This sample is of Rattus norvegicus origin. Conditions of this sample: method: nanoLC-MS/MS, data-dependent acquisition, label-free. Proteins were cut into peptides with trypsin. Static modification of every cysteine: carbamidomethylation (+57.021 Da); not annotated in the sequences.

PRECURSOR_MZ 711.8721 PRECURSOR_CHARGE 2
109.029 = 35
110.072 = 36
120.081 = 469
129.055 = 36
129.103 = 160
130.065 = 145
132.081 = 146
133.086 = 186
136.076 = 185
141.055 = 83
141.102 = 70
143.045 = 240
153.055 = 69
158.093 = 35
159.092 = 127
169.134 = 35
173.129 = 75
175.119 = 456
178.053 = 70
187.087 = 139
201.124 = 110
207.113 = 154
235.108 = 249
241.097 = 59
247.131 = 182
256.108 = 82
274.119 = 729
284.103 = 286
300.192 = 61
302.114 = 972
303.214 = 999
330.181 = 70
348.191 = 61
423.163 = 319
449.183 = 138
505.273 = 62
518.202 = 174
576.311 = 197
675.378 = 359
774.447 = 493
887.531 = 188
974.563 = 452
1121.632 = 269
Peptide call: DWFSIVVASDKR
Probability: 99%
Modifications: none; Formula: C65H99N17O19; Error: -0.5 ppm; Explained intensity: 76%
Explained peaks: 120.081 [imm F]; 158.093 [y1-NH3+]; 159.092 [imm W]; 173.129 [int(SI-CO)]; 175.119 [y1+]; 201.124 [int(SI)]; 207.113 [int(FS-CO)]; 235.108 [int(FS)]; 274.119 [a2+]; 284.103 [b2-H2O+]; 300.192 [int(SIV)]; 302.114 [b2+]; 303.214 [y2+]; 330.181 [int(FSI-H2O)]; 348.191 [int(FSI)]; 449.183 [b3+]; 505.273 [y4+]; 518.202 [b4-H2O+]; 576.311 [y5+]; 675.378 [y6+]; 774.447 [y7+]; 887.531 [y8+]; 974.563 [y9+]; 1121.632 [y10+]